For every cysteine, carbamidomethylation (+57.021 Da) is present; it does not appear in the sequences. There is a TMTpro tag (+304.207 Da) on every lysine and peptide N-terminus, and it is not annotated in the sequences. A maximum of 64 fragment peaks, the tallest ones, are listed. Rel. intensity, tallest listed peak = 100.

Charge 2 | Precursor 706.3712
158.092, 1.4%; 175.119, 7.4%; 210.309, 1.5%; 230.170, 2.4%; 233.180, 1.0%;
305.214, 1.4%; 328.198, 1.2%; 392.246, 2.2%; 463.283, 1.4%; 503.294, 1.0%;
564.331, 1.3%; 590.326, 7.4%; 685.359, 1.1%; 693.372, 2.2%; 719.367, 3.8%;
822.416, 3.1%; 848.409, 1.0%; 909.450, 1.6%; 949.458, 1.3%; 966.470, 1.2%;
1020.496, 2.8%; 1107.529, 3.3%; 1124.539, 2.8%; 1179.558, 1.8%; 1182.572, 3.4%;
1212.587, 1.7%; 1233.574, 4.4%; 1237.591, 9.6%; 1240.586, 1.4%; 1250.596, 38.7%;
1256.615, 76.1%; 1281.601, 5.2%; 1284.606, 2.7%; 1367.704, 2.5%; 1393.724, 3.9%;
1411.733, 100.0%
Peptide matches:
- SATEESGTGIR (prob. 0.99)
Mods: only the fixed ones | Elemental formula: C51[13C]7H99N15[15N]2O23 | Monoisotopic mass: 1410.7275 Da | Mass error: +0.2 ppm | Explained intensity: 47% | Backbone bonds with an ion: 9 of 10 | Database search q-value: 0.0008 | Protein: Apoptosis-inducing factor 1, mitochondrial (AIFM1, A0A9F2WLA6) | Position in protein: 465-475 | Precursor neutral mass: 1410.728 Da | Order not fixed by the main ion series: T8-G9
Assigned peaks:
158.092, 1.4% <y(1)-NH3+>; 175.119, 7.4% <y(1)+>; 210.309, 1.5% <?>; 230.170, 2.4% <?>; 233.180, 1.0% <?>;
305.214, 1.4% <whole tag>; 328.198, 1.2% <y(3)-NH3+>; 392.246, 2.2% <b(1)+>; 463.283, 1.4% <b(2)+>; 503.294, 1.0% <y(5)+>;
564.331, 1.3% <b(3)+>; 590.326, 7.4% <y(6)+>; 685.359, 1.1% <?>; 693.372, 2.2% <b(4)+>; 719.367, 3.8% <y(7)+>;
822.416, 3.1% <b(5)+>; 848.409, 1.0% <y(8)+>; 909.450, 1.6% <b(6)+>; 949.458, 1.3% <y(9)+>; 966.470, 1.2% <b(7)+>;
1020.496, 2.8% <y(10)+>; 1107.529, 3.3% <?>; 1124.539, 2.8% <b(9)+>; 1179.558, 1.8% <?>; 1182.572, 3.4% <?>;
1212.587, 1.7% <?>; 1233.574, 4.4% <?>; 1237.591, 9.6% <?>; 1240.586, 1.4% <?>; 1250.596, 38.7% <?>;
1256.615, 76.1% <?>; 1281.601, 5.2% <?>; 1284.606, 2.7% <?>; 1367.704, 2.5% <?>; 1393.724, 3.9% <?>;
1411.733, 100.0% <p+>

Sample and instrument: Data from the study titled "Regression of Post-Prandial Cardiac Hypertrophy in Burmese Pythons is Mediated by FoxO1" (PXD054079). Sample species: Python bivittatus. The sample: material: heart ventricle tissue; mixed: pooled feeding timepoints (TMT multiplex). The proteins were cleaved with trypsin. Spectra from Q Exactive HF-X. Fragments with a clear isotope pattern were recalculated as singly charged ions.